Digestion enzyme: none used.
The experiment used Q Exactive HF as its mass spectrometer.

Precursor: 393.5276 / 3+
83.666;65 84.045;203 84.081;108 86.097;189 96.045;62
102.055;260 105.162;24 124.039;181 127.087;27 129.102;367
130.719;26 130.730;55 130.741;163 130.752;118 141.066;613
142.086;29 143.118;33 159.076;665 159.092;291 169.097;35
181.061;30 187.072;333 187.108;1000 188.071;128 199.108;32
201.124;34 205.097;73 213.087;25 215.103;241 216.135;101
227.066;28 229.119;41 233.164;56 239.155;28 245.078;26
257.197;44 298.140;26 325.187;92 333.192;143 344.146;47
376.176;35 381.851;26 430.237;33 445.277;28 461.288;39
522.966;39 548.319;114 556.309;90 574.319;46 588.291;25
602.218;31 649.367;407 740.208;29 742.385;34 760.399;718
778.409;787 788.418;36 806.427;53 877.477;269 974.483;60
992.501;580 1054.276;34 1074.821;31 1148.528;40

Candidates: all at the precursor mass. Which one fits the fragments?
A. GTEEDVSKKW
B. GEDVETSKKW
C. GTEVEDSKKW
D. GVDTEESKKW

The answer is B. b and y ions matched in the spectrum: 6 for A, 11 for B, 6 for C and 5 for D.

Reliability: high, 99%
Explained peaks: 205.097 y1; 333.192 y2; 461.288 y3; 548.319 y4; 649.367 y5; 325.187 y5++; 778.409 y6; 877.477 y7; 992.501 y8; 187.072 b2; 974.483 b9; 760.399 y6-H2O; 430.237 y7-H2O++; 159.076 a2; 187.108 int DV-CO; 201.124 int VE-CO; 215.103 int DV; 216.135 int SK; 227.066 int ED-H2O; 229.119 int VE; 245.078 int ED; 257.197 int KK; 344.146 int EDV; 445.277 int TSKK; 84.045 E-H2O immonium; 84.081 K-NH3 immonium; 102.055 E immonium; 159.092 W immonium